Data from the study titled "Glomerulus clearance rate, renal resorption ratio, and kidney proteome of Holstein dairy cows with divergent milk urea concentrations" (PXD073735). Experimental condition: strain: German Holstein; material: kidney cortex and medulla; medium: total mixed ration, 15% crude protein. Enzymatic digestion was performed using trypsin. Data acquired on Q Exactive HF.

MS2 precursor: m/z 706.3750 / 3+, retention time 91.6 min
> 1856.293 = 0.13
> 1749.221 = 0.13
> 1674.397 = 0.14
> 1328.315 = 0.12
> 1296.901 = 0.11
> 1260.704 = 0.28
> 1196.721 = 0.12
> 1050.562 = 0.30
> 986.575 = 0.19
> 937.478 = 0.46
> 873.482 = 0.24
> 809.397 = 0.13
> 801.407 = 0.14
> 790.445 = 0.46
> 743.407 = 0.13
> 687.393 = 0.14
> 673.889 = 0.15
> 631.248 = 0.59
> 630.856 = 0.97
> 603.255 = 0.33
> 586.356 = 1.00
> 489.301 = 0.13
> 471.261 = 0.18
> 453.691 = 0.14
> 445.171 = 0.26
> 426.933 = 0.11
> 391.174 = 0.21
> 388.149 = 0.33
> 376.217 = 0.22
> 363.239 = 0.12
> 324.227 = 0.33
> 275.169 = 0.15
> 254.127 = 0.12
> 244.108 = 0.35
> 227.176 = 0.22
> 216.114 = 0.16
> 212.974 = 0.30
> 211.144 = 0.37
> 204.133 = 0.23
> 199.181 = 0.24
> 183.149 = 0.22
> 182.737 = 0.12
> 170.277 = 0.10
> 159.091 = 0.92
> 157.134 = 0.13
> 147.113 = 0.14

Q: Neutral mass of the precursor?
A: Result 2116.103 Da; calc: (m/z − 1.00728) × 3.

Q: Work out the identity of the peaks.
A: 147.113 (y1 +K), 204.133 (y2 +G), 275.169 (y3 +A), 376.217 (y4 +T), 489.301 (y5 +L), 586.356 (y6 +P), 790.445 (y8 +GF), 937.478 (y9 +M(ox)), 1050.562 (y10 +L), 1260.704 (y12 +PL), 630.856 (y12^2), 687.393 (y13^2 +L), 388.149 (b3 +(pyro)-QEF), 445.171 (b4 +G), 631.248 (b5 +W), 873.482 (y9-CH4SO), 603.255 (a5), 183.149 (int. LP-CO), 199.181 (int. IL-CO), 211.144 (int. LP), 216.114 (int. GW-CO), 227.176 (int. IL), 244.108 (int. GW), 324.227 (int. ILP), 391.174 (int. FGW), 471.261 (int. PLLM(ox)), 159.091 (W immonium)

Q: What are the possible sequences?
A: (pyro)-QEFGWILPLLM(ox)GFPLTAGK
Chance of being right: 99%

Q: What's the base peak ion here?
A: The peak at m/z 586.356 belongs to y6, i.e. the last 6 residues (PLTAGK), charge 1+.

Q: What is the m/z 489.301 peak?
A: That peak, m/z 489.301, is y5: the last 5 residues (LTAGK), charge 1+.

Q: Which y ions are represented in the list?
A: y1, y2, y3, y4, y5, y6, y8, y9, y10, y12 and y13.